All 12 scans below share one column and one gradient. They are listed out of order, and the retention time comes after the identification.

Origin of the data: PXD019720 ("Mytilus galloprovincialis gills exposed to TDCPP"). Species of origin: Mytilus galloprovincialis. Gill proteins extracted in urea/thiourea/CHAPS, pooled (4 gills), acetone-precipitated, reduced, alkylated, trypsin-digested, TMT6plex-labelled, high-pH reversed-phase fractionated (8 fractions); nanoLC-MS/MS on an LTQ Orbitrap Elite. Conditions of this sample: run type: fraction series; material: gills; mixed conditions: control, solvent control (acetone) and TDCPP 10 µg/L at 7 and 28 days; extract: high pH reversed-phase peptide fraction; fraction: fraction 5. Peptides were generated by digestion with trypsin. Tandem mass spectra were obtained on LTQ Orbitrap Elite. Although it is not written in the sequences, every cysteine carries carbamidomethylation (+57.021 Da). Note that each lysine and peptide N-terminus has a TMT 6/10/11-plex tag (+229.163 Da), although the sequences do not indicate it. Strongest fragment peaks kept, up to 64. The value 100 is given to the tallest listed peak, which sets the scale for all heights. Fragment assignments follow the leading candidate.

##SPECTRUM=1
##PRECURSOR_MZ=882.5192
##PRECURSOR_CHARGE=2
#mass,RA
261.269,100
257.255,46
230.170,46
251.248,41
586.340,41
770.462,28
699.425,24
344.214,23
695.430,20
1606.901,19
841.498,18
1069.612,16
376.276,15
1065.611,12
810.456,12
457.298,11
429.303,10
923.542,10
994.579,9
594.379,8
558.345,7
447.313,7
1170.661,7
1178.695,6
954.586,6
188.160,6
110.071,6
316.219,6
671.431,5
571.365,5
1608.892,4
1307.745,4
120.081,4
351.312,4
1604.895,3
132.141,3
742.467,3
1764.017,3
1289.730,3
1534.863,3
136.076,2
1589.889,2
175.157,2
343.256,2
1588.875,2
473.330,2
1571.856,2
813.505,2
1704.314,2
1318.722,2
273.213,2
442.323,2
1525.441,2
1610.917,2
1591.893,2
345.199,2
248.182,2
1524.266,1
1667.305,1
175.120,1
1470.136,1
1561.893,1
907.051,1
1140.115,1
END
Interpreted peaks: 376.276 = y1+ +K, 447.313 = y2+ +A, 594.379 = y3+ +F, 695.430 = y4+ +T, 810.456 = y5+ +D, 923.542 = y6+ +L, 994.579 = y7+ +A, 1065.611 = y8+ +A, 1178.695 = y9+ +L, 1307.745 = y10+ +E, 344.214 = b1+ +N, 457.298 = b2+ +L, 586.340 = b3+ +E, 699.425 = b4+ +L, 770.462 = b5+ +A, 841.498 = b6+ +A, 954.586 = b7+ +L, 1069.612 = b8+ +D, 1170.661 = b9+ +T, 1289.730 = y10-H2O+, 316.219 = a1+, 429.303 = a2+, 558.345 = a3+, 671.431 = a4+, 742.467 = a5+, 813.505 = a6+, 120.081 = imm F, 230.170 = cleaved tag
ID: NLELAALDTFAK (prob. 0.99)
Recorded at 181.2 min

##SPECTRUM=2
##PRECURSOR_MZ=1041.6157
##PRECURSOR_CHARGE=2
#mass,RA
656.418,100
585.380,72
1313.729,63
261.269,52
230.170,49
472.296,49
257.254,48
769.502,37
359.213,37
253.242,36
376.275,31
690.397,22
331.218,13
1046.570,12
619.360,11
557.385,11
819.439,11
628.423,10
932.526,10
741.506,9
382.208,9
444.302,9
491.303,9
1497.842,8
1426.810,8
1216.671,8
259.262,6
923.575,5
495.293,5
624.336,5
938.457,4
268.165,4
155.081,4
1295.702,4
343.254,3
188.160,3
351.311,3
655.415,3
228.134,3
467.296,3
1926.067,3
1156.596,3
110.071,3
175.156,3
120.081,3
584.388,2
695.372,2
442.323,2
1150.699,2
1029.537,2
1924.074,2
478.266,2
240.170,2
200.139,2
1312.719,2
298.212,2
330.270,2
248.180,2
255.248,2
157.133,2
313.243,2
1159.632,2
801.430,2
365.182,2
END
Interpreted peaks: 376.275 = y1+ +K, 491.303 = y2+ +D, 619.360 = y3+ +Q, 690.397 = y4+ +A, 819.439 = y5+ +E, 932.526 = y6+ +L, 1046.570 = y7+ +N, 1216.671 = y9+ +GI, 1313.729 = y10+ +P, 1426.810 = y11+ +L, 1497.842 = y12+ +A, 359.213 = b1+ +E, 472.296 = b2+ +L, 585.380 = b3+ +L, 656.418 = b4+ +A, 769.502 = b5+ +L, 923.575 = b7+ +PG, 1150.699 = b9+ +IN, 801.430 = y5-H2O+, 1029.537 = y7-NH3+, 331.218 = a1+, 444.302 = a2+, 557.385 = a3+, 628.423 = a4+, 741.506 = a5+, 155.081 = int(PG), 200.139 = int(IN-CO), 228.134 = int(IN), 268.165 = int(LPG), 298.212 = int(LLA), 382.208 = int(PGIN), 495.293 = int(PGINL), 624.336 = int(PGINLE), 230.170 = cleaved tag
ID: ELLALPGINLEAQDK (prob. 0.99)
Recorded at 186.6 min

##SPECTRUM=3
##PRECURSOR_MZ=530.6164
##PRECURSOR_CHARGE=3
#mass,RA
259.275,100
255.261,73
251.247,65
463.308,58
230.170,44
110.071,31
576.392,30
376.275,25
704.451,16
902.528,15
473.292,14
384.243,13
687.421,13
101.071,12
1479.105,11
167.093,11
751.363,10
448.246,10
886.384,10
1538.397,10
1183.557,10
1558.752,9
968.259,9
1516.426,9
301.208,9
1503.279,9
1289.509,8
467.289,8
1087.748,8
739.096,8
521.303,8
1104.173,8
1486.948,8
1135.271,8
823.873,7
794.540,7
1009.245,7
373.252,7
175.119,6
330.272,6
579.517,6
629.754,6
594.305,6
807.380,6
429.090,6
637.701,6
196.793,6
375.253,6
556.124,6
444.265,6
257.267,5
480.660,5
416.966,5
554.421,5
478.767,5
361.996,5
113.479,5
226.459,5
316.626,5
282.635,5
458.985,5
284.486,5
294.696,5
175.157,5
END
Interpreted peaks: 376.275 = y1+ +K, 463.308 = y2+ +S, 576.392 = y3+ +I, 704.451 = y4+ +Q, 301.208 = b1+ +A, 448.246 = b2+ +M[+15.9949], 886.384 = b6+, 687.421 = y4-NH3+, 384.243 = b2-CH4SO+, 521.303 = b3-CH4SO+, 101.071 = imm Q, 110.071 = imm H, 230.170 = cleaved tag
ID: AM[+15.9949]HDDAQISK (prob. 0.99)
Recorded at 44.6 min

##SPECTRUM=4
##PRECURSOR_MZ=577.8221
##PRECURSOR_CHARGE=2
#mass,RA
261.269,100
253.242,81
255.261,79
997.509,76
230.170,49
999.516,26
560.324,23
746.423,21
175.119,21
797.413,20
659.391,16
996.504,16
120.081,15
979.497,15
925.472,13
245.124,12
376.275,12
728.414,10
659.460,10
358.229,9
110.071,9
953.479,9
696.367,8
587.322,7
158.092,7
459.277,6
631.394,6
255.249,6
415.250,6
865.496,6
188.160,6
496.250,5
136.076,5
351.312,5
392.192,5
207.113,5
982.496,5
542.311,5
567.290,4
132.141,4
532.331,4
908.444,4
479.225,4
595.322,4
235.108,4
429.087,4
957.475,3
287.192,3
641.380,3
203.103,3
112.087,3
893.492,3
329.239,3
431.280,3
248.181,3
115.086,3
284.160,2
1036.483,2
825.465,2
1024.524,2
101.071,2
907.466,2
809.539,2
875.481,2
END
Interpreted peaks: 175.119 = y1+ +R, 496.250 = y4+ +SFS, 595.322 = y5+ +V, 696.367 = y6+ +T, 797.413 = y7+ +T, 358.229 = b1+ +Q, 459.277 = b2+ +T, 560.324 = b3+ +T, 659.391 = b4+ +V, 746.423 = b5+ +S, 893.492 = b6+ +F, 158.092 = y1-NH3+, 245.124 = y2-NH3+, 392.192 = y3-NH3+, 479.225 = y4-NH3+, 542.311 = b3-H2O+, 641.380 = b4-H2O+, 728.414 = b5-H2O+, 875.481 = b6-H2O+, 431.280 = a2+, 532.331 = a3+, 631.394 = a4+, 865.496 = a6+, 101.071 = imm Q, 112.087 = imm R-NH3, 120.081 = imm F, 230.170 = cleaved tag
ID: QTTVSFSR (prob. 0.99)
Recorded at 65.1 min

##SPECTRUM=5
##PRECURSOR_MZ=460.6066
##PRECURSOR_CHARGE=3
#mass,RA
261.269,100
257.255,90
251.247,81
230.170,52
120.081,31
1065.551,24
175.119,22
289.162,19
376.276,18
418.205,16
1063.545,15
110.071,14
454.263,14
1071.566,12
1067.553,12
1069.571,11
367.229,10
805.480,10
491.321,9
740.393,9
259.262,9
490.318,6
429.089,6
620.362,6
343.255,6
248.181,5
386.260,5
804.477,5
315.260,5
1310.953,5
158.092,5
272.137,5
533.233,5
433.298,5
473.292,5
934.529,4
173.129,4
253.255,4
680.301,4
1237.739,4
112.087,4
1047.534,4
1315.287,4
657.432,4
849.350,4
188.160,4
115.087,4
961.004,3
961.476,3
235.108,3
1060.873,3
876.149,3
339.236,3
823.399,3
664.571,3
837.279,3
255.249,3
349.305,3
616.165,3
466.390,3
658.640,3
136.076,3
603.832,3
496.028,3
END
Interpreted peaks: 175.119 = y1+ +R, 289.162 = y2+ +N, 418.205 = y3+ +E, 533.233 = y4+ +D, 680.301 = y5+ +F, 343.255 = b1+ +I, 158.092 = y1-NH3+, 272.137 = y2-NH3+, 473.292 = b4-NH3++, 315.260 = a1+, 112.087 = imm R-NH3, 120.081 = imm F, 230.170 = cleaved tag
ID: IKFDENR (prob. 0.99)
Recorded at 70.2 min

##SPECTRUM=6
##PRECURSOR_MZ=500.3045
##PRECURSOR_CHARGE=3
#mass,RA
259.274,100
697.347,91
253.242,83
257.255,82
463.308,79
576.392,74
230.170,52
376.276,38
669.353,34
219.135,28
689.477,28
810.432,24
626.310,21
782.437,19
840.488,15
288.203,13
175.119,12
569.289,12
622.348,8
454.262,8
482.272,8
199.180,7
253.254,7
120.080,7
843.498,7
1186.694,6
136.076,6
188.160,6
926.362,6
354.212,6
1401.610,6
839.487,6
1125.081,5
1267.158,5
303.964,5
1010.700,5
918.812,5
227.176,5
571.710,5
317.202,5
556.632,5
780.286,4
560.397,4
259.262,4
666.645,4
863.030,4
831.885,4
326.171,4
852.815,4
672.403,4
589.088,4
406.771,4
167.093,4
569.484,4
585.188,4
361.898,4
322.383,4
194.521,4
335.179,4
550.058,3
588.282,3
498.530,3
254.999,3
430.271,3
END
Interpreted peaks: 376.276 = y1+ +K, 463.308 = y2+ +S, 576.392 = y3+ +I, 689.477 = y4+ +I, 317.202 = b1+ +S, 454.262 = b2+ +H, 569.289 = b3+ +D, 626.310 = b4+ +G, 697.347 = b5+ +A, 810.432 = b6+ +I, 669.353 = a5+, 782.437 = a6+, 230.170 = cleaved tag
ID: SHDGAIIISK (prob. 0.99)
Recorded at 78.6 min

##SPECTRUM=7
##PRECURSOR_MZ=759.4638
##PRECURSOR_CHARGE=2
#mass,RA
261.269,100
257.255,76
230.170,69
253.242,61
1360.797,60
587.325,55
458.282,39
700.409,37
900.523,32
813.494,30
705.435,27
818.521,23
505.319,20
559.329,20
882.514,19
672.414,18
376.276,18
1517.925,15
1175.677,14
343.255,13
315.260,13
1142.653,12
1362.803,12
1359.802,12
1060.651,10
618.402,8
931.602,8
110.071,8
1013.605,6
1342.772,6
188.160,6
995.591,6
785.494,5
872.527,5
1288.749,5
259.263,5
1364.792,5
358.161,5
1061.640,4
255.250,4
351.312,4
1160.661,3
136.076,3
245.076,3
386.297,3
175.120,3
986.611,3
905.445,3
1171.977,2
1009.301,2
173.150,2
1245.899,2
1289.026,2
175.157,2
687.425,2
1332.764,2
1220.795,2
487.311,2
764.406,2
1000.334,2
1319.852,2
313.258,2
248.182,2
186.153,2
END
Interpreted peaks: 376.276 = y1+ +K, 505.319 = y2+ +E, 618.402 = y3+ +I, 705.435 = y4+ +S, 818.521 = y5+ +L, 931.602 = y6+ +I, 1060.651 = y7+ +E, 1175.677 = y8+ +D, 343.255 = b1+ +L, 458.282 = b2+ +D, 587.325 = b3+ +E, 700.409 = b4+ +I, 813.494 = b5+ +L, 900.523 = b6+ +S, 1013.605 = b7+ +I, 1142.653 = b8+ +E, 487.311 = y2-H2O+, 687.425 = y4-H2O+, 882.514 = b6-H2O+, 995.591 = b7-H2O+, 315.260 = a1+, 559.329 = a3+, 672.414 = a4+, 785.494 = a5+, 872.527 = a6+, 1517.925 = prec+, 245.076 = int(DE), 358.161 = int(DEI), 230.170 = cleaved tag
ID: LDEILSIEK (prob. 0.99)
Recorded at 175.2 min

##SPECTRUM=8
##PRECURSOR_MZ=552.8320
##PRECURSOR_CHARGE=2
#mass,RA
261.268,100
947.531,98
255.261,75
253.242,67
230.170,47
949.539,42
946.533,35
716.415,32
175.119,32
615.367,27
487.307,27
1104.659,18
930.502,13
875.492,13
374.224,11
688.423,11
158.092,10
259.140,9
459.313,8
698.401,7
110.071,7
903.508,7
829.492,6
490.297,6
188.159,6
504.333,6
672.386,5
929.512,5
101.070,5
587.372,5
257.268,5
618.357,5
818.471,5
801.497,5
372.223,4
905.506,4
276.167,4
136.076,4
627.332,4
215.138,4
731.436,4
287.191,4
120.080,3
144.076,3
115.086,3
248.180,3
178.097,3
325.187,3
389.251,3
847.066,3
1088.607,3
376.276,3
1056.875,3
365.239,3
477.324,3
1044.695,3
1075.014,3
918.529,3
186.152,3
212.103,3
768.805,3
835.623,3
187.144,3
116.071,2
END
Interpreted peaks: 175.119 = y1+ +R, 276.167 = y2+ +T, 389.251 = y3+ +L, 490.297 = y4+ +T, 618.357 = y5+ +Q, 731.436 = y6+ +I, 818.471 = y7+ +S, 287.191 = b1+ +G, 374.224 = b2+ +S, 487.307 = b3+ +I, 615.367 = b4+ +Q, 716.415 = b5+ +T, 829.492 = b6+ +L, 158.092 = y1-NH3+, 259.140 = y2-NH3+, 372.223 = y3-NH3+, 698.401 = b5-H2O+, 459.313 = a3+, 587.372 = a4+, 688.423 = a5+, 801.497 = a6+, 1104.659 = prec+, 101.070 = imm Q, 230.170 = cleaved tag
ID: GSIQTLTR (prob. 0.99)
Recorded at 67.6 min

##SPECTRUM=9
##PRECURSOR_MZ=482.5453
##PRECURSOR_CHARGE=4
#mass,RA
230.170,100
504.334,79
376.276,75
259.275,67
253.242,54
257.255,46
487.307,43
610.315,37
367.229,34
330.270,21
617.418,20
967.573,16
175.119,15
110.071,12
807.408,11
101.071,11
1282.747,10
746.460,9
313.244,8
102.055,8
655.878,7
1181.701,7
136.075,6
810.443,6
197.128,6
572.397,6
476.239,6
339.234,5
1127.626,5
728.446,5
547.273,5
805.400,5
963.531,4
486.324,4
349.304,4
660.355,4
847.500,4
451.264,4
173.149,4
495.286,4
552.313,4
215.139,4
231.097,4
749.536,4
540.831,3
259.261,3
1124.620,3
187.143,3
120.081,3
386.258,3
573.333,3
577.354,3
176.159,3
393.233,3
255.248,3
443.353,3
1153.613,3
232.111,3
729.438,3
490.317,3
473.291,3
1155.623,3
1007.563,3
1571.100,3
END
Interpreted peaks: 376.276 = y1+ +K, 504.334 = y2+ +Q, 617.418 = y3+ +I, 746.460 = y4+ +E, 847.500 = y5+ +T, 367.229 = b1+ +H, 495.286 = b2+ +Q, 610.315 = b3+ +D, 967.573 = b4+ +K, 540.831 = b5++ +L, 1181.701 = b6+ +T, 655.878 = b7++ +E, 486.324 = y2-H2O+, 487.307 = y2-NH3+, 728.446 = y4-H2O+, 729.438 = y4-NH3+, 339.234 = a1+, 187.143 = int(LT-CO), 197.128 = int(LT-H2O), 215.139 = int(LT), 231.097 = int(TE), 473.291 = int(DK), 572.397 = int(KLT), 101.071 = imm Q, 102.055 = imm E, 110.071 = imm H, 230.170 = cleaved tag
ID: HQDKLTEIQK (prob. 0.99)
Recorded at 69.4 min

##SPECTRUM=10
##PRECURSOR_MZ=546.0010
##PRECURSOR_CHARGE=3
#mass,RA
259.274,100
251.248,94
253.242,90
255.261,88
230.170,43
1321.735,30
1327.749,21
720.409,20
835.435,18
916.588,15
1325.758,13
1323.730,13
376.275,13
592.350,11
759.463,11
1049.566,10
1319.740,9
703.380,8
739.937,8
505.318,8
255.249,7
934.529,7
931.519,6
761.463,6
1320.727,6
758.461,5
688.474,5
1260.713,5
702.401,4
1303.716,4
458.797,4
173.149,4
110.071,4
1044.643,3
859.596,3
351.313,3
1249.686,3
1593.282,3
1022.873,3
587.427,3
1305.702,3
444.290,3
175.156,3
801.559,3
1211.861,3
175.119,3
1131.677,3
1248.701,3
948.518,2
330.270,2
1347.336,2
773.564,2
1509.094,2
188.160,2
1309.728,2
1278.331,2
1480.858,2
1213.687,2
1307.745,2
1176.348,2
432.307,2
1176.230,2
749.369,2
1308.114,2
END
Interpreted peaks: 376.275 = y1+ +K, 505.318 = y2+ +E, 592.350 = y3+ +S, 720.409 = y4+ +Q, 835.435 = y5+ +D, 948.518 = y6+ +I, 1049.566 = y7+ +T, 587.427 = b1+ +K, 688.474 = b2+ +T, 801.559 = b3+ +I, 916.588 = b4+ +D, 458.797 = b4++, 1044.643 = b5+ +Q, 1131.677 = b6+ +S, 1260.713 = b7+ +E, 702.401 = y4-H2O+, 703.380 = y4-NH3+, 773.564 = a3+, 230.170 = cleaved tag
ID: KTIDQSEK (prob. 0.99)
Recorded at 56.0 min

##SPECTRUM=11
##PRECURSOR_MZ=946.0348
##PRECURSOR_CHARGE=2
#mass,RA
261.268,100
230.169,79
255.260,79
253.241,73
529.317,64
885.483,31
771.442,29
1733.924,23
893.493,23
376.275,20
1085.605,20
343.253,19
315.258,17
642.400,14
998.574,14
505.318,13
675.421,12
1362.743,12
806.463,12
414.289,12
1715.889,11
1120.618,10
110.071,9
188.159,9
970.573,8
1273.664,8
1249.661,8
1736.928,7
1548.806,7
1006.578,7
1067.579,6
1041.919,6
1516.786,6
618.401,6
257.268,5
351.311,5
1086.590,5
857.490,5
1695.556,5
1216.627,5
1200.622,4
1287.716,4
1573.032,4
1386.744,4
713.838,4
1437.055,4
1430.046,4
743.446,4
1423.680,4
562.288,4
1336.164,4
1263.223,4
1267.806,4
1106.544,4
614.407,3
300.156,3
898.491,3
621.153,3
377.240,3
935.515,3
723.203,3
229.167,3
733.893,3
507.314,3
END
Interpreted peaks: 376.275 = y1+ +K, 505.318 = y2+ +E, 618.401 = y3+ +L, 675.421 = y4+ +G, 806.463 = y5+ +M, 893.493 = y6+ +S, 1006.578 = y7+ +L, 1120.618 = y8+ +N, 1249.661 = y9+ +E, 1362.743 = y10+ +L, 1548.806 = y12+ +AD, 343.253 = b1+ +L, 414.289 = b2+ +A, 529.317 = b3+ +D, 642.400 = b4+ +L, 771.442 = b5+ +E, 885.483 = b6+ +N, 998.574 = b7+ +L, 1085.605 = b8+ +S, 1273.664 = b10+ +MG, 1386.744 = b11+ +L, 315.258 = a1+, 614.407 = a4+, 743.446 = a5+, 857.490 = a6+, 970.573 = a7+, 300.156 = int(ADL), 230.169 = cleaved tag
ID: LADLENLSMGLEK (prob. 0.99)
Recorded at 187.3 min

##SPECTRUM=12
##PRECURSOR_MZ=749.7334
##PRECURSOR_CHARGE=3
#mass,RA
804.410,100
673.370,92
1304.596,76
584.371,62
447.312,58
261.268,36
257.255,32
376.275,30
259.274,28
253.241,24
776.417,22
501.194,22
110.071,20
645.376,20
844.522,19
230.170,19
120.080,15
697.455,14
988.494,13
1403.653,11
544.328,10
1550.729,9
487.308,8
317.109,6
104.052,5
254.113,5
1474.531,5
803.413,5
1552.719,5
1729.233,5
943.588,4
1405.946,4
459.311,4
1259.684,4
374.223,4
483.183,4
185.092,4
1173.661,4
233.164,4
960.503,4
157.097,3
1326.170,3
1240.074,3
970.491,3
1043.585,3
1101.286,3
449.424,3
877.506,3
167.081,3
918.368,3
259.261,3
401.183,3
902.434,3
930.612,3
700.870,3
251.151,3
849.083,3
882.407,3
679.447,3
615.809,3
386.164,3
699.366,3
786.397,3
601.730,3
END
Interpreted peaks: 376.275 = y1+ +K, 447.312 = y2+ +A, 584.371 = y3+ +H, 697.455 = y4+ +I, 844.522 = y5+ +F, 943.588 = y6+ +V, 1259.684 = y10+, 374.223 = b2+ +GS, 487.308 = b3+ +L, 544.328 = b4+ +G, 673.370 = b5+ +E, 804.410 = b6+ +M, 988.494 = b8+ +PS, 1304.596 = b12+, 1403.653 = b13+ +V, 1550.729 = b14+ +F, 679.447 = y4-H2O+, 786.397 = b6-H2O+, 970.491 = b8-H2O+, 459.311 = a3+, 645.376 = a5+, 776.417 = a6+, 960.503 = a8+, 157.097 = int(PS-CO), 167.081 = int(PS-H2O), 185.092 = int(PS), 251.151 = int(IH), 317.109 = int(SGGD), 386.164 = int(PSSGG), 501.194 = int(PSSGGD), 104.052 = imm M, 110.071 = imm H, 120.080 = imm F, 230.170 = cleaved tag
ID: GSLGEMPSSGGDVFIHAK (prob. 0.99)
Recorded at 126.4 min